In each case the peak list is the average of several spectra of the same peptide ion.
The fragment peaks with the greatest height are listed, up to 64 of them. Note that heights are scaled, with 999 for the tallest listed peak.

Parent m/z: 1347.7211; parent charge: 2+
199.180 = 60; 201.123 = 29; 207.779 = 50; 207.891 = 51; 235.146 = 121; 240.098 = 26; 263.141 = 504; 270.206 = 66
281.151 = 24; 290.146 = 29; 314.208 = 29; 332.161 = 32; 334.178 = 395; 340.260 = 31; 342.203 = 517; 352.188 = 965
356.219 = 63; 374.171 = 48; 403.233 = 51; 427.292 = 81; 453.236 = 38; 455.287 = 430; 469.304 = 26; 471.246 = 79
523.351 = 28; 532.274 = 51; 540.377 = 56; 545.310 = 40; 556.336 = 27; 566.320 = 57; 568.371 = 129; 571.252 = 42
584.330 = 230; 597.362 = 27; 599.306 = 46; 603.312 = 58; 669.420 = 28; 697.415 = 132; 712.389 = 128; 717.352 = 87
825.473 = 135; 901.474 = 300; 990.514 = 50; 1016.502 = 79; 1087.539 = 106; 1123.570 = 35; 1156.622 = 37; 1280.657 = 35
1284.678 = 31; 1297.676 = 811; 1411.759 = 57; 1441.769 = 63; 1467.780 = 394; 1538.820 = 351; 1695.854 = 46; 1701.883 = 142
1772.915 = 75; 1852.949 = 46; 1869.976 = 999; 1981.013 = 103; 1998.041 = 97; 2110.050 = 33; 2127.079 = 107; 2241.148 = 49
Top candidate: IDILLEQPAYAGLPIADALNAELDR [secure, 99%]
Mods: none
Elemental formula: C121H196N30O39
Theoretical neutral mass: 2693.4276 Da
Matched intensity: 64%
Source protein: Regulator of nucleoside diphosphate kinase (rnk, P0AFW4)
Taxon: Escherichia coli
Order not shown by the fragments: I1-I3, P14-I15, A18-L19, D24-R25
Peak annotations: y18 (1869.98); y12 (1297.68); b3 (342.20); b4 (455.29); y14 (1467.78); y15 (1538.82); y8 (901.47); y16 (1701.88); b7 (825.47); b6 (697.42); b5 (568.37); y20 (2127.08); y10 (1087.54); y19-NH3 (1981.01); y19 (1998.04); y6 (717.35); a4 (427.29); y9 (1016.50); y17 (1772.92); LLE internal (356.22); y5 (603.31); a5 (540.38); y3 (403.23); y4 (532.27); y19-H2O^2+ (990.51); y18-NH3 (1852.95); b10 (1156.62); y12-NH3 (1280.66); y20-NH3 (2110.05); PAY internal (332.16); ILL internal (340.26); b12 (1284.68); y2 (290.15); a3 (314.21); a2 (201.12); a6 (669.42); ILLE internal (469.30)

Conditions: Source species: Escherichia coli. Ions fragmented via HCD.